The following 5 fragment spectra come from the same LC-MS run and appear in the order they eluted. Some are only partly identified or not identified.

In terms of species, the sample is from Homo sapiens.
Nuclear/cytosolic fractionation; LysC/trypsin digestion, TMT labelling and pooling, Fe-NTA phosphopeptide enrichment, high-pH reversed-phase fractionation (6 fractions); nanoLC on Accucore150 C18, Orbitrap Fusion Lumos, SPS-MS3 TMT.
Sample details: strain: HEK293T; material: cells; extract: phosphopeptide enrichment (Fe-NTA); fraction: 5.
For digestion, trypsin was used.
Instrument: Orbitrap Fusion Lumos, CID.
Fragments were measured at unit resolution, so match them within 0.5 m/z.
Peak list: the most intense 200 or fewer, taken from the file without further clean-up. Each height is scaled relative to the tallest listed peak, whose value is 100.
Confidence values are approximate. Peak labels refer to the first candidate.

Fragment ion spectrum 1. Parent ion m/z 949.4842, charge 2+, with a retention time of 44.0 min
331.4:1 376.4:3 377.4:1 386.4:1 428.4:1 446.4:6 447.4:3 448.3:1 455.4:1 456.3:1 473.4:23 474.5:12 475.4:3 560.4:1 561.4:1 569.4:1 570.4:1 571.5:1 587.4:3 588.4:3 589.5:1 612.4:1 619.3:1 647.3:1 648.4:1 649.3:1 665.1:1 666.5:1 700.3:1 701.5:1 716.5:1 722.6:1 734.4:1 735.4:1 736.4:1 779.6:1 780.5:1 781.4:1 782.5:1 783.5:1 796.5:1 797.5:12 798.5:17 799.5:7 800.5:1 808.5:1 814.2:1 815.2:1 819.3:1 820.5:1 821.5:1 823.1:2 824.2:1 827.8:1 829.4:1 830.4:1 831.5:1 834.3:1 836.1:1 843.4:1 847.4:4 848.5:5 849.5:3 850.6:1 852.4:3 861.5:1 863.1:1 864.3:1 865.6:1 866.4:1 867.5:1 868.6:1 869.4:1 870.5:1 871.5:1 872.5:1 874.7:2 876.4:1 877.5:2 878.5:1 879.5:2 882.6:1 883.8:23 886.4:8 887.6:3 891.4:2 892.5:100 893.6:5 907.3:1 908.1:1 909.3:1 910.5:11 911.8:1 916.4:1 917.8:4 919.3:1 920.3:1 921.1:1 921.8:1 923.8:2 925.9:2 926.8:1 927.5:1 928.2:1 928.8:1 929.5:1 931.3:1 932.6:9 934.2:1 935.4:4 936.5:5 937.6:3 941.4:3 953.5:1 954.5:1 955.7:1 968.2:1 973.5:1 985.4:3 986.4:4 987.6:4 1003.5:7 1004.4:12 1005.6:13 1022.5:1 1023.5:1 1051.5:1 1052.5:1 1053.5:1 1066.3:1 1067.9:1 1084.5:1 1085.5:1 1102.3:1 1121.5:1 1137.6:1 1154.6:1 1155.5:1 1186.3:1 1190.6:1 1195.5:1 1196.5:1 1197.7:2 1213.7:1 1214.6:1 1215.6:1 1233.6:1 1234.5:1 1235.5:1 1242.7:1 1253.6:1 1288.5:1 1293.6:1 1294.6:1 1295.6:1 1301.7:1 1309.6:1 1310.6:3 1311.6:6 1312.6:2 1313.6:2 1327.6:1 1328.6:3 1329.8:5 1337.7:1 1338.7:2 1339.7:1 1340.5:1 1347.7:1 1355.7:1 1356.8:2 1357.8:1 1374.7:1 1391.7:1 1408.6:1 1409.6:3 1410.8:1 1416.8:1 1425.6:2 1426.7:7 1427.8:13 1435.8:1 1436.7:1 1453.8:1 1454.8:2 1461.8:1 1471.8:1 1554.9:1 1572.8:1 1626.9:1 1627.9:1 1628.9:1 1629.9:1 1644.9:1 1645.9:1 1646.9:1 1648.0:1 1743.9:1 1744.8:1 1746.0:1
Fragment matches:
m/z 376.4: y1 +K[+229.1629]
m/z 473.4: y2 +P
m/z 587.4: y3 +N
m/z 797.5: y5 +PL
m/z 1338.7: y10
m/z 446.4: b2 +[+229.1629]-TD
m/z 847.4: b6
m/z 1311.6: b10
m/z 1003.5: b8-H3PO4
m/z 377.4: y1 M+1
m/z 1312.6: b10 M+1
m/z 1339.7: y10 M+1
Ranking:
1) [+229.1629]-TDNSSLSS[+79.9663]PLNPK[+229.1629] (confidence 0.95)
2) [+229.1629]-TDNSSLS[+79.9663]SPLNPK[+229.1629] (confidence 0.05)
Too few site-determining ions to place the modification firmly.
PTMs: a TMT 6/10/11-plex tag on the N-terminus, phosphorylation on S8 and a TMT 6/10/11-plex tag on K13; Precursor mass error: -3.2 ppm; Taxon: Homo sapiens; Precursor neutral mass: 1896.954 Da

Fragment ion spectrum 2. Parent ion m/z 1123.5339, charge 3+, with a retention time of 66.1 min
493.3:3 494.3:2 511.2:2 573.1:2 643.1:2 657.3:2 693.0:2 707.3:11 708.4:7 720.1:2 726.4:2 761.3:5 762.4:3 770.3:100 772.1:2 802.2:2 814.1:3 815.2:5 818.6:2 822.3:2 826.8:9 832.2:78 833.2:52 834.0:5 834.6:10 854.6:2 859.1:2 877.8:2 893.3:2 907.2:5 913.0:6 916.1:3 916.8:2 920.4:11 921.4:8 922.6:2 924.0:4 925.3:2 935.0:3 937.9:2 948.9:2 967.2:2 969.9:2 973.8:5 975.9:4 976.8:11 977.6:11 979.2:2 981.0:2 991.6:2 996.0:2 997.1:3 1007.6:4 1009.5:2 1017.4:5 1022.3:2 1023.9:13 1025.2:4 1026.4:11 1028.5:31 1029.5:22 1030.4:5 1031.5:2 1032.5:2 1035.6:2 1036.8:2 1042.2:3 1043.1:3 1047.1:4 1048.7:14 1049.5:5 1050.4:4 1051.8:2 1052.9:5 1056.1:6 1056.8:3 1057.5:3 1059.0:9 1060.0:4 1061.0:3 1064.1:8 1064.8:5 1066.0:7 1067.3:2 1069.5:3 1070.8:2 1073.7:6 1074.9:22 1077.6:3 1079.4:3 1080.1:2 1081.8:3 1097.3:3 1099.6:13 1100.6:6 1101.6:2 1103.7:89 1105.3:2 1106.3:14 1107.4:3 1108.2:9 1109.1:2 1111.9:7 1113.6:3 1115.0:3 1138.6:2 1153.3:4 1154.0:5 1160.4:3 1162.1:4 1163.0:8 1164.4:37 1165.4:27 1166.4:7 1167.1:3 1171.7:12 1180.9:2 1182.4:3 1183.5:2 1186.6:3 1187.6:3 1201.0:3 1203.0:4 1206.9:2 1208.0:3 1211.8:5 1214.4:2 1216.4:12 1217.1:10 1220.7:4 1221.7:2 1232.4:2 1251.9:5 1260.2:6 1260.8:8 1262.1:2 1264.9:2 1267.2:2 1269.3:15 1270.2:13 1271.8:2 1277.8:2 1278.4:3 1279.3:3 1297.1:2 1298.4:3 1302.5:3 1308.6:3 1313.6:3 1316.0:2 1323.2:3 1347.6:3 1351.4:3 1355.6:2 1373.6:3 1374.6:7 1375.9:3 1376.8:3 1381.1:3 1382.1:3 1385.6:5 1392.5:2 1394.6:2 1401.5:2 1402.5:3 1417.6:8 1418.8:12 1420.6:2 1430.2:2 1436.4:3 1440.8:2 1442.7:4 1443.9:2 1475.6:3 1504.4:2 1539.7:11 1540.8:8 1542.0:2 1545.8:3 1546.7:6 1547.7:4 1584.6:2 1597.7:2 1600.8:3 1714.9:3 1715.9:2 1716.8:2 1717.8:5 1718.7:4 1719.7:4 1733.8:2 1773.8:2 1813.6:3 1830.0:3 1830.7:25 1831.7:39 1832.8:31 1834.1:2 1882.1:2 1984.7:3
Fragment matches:
m/z 832.2: y9
m/z 1028.5: y11 +PV
m/z 1099.6: y12 +A
m/z 1186.6: y13 +S
m/z 770.3: y17^2
m/z 826.8: y18^2 +L
m/z 976.8: y22^2
m/z 1026.4: y23^2 +V
m/z 1216.4: y27^2
m/z 1164.4: b9
m/z 1417.6: b12 +PGV
m/z 1545.8: b14 +GA
m/z 1717.8: b16 +GD
m/z 1830.7: b17 +L
m/z 920.4: b7-H2O
m/z 833.2: y9 M+1
m/z 921.4: b7-H2O M+1
m/z 1029.5: y11 M+1
m/z 1100.6: y12 M+1
m/z 1165.4: b9 M+1
m/z 1718.7: b16 M+1
Ranking:
1) [+229.1629]-GQASS[+79.9663]PTPEPGVGAGDLPGPTSAPVPSGSQSGGR (confidence 0.65)
2) [+229.1629]-GQAS[+79.9663]SPTPEPGVGAGDLPGPTSAPVPSGSQSGGR (confidence 0.15)
3) [+229.1629]-GQASSPT[+79.9663]PEPGVGAGDLPGPTSAPVPSGSQSGGR (confidence 0.10)
Too few site-determining ions to place the modification firmly.
Taxon: Homo sapiens; Precursor neutral mass: 3367.580 Da

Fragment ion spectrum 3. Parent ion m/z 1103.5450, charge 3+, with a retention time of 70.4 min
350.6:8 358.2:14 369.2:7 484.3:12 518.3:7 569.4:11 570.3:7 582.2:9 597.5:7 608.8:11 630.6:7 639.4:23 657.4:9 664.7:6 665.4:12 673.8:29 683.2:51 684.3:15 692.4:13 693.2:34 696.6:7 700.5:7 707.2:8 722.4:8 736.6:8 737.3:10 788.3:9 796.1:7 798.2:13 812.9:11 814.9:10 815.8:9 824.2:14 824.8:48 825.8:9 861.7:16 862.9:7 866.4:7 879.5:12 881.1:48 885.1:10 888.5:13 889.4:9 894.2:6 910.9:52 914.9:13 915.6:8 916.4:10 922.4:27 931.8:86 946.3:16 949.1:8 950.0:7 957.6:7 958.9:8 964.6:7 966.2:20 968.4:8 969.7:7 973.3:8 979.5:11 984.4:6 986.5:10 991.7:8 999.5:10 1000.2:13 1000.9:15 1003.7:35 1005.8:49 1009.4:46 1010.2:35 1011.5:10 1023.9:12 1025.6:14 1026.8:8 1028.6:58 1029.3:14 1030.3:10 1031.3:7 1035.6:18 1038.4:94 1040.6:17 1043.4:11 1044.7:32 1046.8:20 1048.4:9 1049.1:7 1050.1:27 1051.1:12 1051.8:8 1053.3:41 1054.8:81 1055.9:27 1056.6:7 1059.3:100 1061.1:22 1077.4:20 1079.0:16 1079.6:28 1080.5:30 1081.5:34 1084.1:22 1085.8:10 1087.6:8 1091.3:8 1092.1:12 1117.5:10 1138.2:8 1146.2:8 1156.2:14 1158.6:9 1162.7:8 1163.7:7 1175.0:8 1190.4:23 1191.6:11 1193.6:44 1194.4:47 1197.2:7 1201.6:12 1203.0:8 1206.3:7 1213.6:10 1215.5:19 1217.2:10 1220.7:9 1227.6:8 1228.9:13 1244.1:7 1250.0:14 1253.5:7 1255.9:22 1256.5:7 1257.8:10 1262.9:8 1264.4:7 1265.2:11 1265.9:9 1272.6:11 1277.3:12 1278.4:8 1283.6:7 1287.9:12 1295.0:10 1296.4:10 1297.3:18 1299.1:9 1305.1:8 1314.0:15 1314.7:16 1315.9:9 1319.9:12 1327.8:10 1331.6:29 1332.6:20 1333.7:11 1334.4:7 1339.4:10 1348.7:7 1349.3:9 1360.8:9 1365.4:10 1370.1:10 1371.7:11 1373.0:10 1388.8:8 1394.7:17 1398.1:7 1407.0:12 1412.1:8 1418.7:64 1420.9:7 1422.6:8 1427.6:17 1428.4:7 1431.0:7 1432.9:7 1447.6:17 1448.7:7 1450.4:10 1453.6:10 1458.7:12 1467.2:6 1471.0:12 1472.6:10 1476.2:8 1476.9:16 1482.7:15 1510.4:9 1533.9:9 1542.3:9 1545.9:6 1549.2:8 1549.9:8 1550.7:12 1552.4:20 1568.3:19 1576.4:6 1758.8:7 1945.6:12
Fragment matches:
m/z 569.4: y5
m/z 683.2: y6 +N
m/z 798.2: y7 +D
m/z 968.4: y9 +GL
m/z 1193.6: y11 +PQ
m/z 1447.6: y13 +SS[+79.9663]
m/z 1427.6: y27^2
m/z 1476.2: y28^2 +P
m/z 358.2: b1 +[+229.1629]-Q
m/z 1053.3: b8
m/z 639.4: b10^2 +HS
m/z 824.8: b14^2
m/z 881.1: b15^2 +I
m/z 931.8: b16^2 +T
m/z 693.2: b5-NH3
m/z 1009.4: b18-H3PO4^2
m/z 1264.4: b23-H3PO4^2
m/z 1190.4: b9 or b21-H2O^2
m/z 1370.1: b25-H3PO4^2 or y26-H2O^2
m/z 1418.7: b25^2 or y27-H2O^2
m/z 684.3: y6 M+1
m/z 1448.7: y13 M+1
Ranking:
1) [+229.1629]-QPPGTQQSHSSPGEITSS[+79.9663]PQGLDNPALLR (confidence 0.75)
2) [+229.1629]-QPPGTQQSHSSPGEITS[+79.9663]SPQGLDNPALLR (confidence 0.10)
3) [+229.1629]-QPPGTQQSHSSPGEIT[+79.9663]SSPQGLDNPALLR (confidence 0.05)
Too few site-determining ions to place the modification firmly.
Taxon: Homo sapiens; Precursor neutral mass: 3307.613 Da

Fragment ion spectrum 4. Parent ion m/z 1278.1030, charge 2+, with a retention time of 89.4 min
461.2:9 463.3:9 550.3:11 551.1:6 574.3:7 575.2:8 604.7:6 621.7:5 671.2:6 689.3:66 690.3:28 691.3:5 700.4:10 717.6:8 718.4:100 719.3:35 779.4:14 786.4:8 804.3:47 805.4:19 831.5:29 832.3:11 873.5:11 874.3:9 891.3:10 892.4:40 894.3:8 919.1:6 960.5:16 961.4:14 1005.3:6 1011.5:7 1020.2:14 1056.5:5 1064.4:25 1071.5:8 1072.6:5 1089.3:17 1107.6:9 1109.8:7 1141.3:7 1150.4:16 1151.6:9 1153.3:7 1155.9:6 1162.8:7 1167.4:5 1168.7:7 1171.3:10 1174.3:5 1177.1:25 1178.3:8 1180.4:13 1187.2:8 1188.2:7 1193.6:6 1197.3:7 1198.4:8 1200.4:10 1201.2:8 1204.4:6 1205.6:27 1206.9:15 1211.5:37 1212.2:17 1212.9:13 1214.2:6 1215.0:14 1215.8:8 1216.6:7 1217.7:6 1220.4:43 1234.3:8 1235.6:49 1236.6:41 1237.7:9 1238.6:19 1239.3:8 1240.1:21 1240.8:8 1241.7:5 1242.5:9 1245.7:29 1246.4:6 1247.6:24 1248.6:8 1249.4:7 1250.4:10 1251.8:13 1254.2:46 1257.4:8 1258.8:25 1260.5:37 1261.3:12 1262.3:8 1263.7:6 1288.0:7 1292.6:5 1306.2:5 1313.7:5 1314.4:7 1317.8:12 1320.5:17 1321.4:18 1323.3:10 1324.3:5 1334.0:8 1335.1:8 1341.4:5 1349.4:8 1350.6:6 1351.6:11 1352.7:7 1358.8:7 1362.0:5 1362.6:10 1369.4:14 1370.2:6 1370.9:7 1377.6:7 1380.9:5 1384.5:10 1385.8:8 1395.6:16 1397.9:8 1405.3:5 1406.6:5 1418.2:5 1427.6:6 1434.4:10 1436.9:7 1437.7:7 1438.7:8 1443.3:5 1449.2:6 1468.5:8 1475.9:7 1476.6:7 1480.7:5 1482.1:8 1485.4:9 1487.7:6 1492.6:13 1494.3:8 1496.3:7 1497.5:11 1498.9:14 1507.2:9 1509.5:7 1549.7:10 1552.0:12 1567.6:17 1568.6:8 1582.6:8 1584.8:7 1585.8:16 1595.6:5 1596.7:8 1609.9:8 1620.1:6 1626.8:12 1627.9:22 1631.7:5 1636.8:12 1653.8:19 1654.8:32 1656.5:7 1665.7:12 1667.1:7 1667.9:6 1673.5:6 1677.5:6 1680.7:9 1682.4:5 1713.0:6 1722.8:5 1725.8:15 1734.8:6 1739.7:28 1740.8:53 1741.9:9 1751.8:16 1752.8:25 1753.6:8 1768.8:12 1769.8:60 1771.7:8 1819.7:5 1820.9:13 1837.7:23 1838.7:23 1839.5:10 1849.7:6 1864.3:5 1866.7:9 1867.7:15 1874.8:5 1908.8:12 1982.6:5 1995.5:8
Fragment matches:
m/z 463.3: y2 +SK[+229.1629]
m/z 550.3: y3 +S
m/z 718.4: y5 +PA
m/z 831.5: y6 +L
m/z 960.5: y7 +E
m/z 1235.6: y9 +FQ
m/z 1350.6: y10 +D
m/z 1751.8: y13 +SFS[+79.9663]
m/z 1866.7: y14 +D
m/z 461.2: b3 +[+229.1629]-SGS
m/z 574.3: b4 +L
m/z 689.3: b5 +D
m/z 804.3: b6 +D
m/z 891.3: b7 +S
m/z 1320.5: b10 +FS[+79.9663]D
m/z 1595.6: b12 +FQ
m/z 1837.7: b14 +EL
m/z 700.4: y5-H2O
m/z 1071.5: y8-NH3
m/z 1653.8: y13-H3PO4
m/z 1734.8: y13-NH3
m/z 1768.8: y14-H3PO4
m/z 671.2: b5-H2O
m/z 786.4: b6-H2O
m/z 873.5: b7-H2O
m/z 1107.6: b9-H3PO4
m/z 1739.7: b14-H3PO4
m/z 1819.7: b14-H2O
m/z 1567.6: a12
m/z 690.3: b5 M+1
m/z 719.3: y5 M+1
m/z 805.4: b6 M+1
m/z 832.3: y6 M+1
m/z 1072.6: y8-NH3 M+1
m/z 1236.6: y9 M+1
m/z 1838.7: b14 M+1
Ranking:
1) [+229.1629]-SGSLDDSFS[+79.9663]DFQELPASSK[+229.1629] (confidence 0.95)
2) [+229.1629]-SGSLDDS[+79.9663]FSDFQELPASSK[+229.1629] (confidence 0.05)
Too few site-determining ions to place the modification firmly.
PTMs: a TMT 6/10/11-plex tag on the N-terminus, phosphorylation on S9 and a TMT 6/10/11-plex tag on K19; Precursor mass error: +1.3 ppm; Taxon: Homo sapiens; Precursor neutral mass: 2554.191 Da

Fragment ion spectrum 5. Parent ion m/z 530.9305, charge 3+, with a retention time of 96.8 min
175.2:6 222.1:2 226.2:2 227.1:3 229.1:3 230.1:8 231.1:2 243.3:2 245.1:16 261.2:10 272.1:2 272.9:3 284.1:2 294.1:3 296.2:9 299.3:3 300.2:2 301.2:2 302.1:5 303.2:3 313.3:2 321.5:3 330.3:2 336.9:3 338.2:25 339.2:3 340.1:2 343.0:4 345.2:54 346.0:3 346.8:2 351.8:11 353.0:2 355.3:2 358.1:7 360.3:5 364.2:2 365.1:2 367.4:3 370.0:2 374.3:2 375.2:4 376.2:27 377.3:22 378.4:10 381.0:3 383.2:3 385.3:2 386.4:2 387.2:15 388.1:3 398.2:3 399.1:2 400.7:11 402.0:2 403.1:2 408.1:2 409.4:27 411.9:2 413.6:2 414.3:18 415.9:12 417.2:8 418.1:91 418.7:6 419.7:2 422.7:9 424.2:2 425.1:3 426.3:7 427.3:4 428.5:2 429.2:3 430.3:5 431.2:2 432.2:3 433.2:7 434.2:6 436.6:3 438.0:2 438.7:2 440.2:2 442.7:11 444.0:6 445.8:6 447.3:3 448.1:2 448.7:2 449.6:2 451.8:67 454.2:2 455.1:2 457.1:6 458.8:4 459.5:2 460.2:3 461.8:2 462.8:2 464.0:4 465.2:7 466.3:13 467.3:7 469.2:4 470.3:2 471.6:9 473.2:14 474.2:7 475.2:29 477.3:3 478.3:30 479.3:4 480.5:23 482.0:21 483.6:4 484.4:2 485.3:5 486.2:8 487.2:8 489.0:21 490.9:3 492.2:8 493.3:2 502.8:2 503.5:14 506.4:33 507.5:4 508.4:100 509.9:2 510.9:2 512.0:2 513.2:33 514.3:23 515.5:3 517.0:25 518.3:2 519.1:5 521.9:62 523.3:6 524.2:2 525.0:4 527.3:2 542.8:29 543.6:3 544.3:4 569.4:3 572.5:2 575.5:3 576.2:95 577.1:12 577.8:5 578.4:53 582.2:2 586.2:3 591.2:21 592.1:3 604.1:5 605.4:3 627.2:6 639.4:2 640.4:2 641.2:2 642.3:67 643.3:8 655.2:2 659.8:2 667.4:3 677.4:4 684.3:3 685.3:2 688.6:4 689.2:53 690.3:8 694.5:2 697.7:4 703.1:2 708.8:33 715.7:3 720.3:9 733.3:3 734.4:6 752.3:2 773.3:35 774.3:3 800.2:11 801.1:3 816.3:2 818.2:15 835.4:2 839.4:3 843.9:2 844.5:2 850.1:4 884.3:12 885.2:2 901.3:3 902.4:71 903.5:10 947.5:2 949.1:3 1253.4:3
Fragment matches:
m/z 338.2: y2 +YR
m/z 576.2: y4 +S[+79.9663]A
m/z 689.2: y5 +I
m/z 345.2: y5^2
m/z 818.2: y6 +E
m/z 475.2: y7^2 +M
m/z 414.3: b2 +[+229.1629]-LA
m/z 527.3: b3 +L
m/z 642.3: b4 +D
m/z 773.3: b5 +M
m/z 387.2: b5^2
m/z 902.4: b6 +E
m/z 451.8: b6^2
m/z 508.4: b7^2 +I
m/z 708.8: b10^2 +S[+79.9663]AY
m/z 478.3: y4-H3PO4
m/z 591.2: y5-H3PO4
m/z 296.2: y5-H3PO4^2
m/z 720.3: y6-H3PO4
m/z 400.7: y6-H2O^2
m/z 466.3: y7-H2O^2
m/z 884.3: b6-H2O
m/z 442.7: b6-H2O^2
m/z 542.8: b8-H3PO4^2
m/z 578.4: b9-H3PO4^2
m/z 479.3: y4-H3PO4 M+1
m/z 577.1: y4 M+1
m/z 592.1: y5-H3PO4 M+1
m/z 643.3: b4 M+1
m/z 690.3: y5 M+1
m/z 774.3: b5 M+1
m/z 885.2: b6-H2O M+1
m/z 903.5: b6 M+1
Ranking:
1) [+229.1629]-LALDMEIS[+79.9663]AYR (confidence 0.99)
PTMs: a TMT 6/10/11-plex tag on the N-terminus and phosphorylation on S8; Precursor mass error: -1.9 ppm; Taxon: Homo sapiens; Precursor neutral mass: 1589.770 Da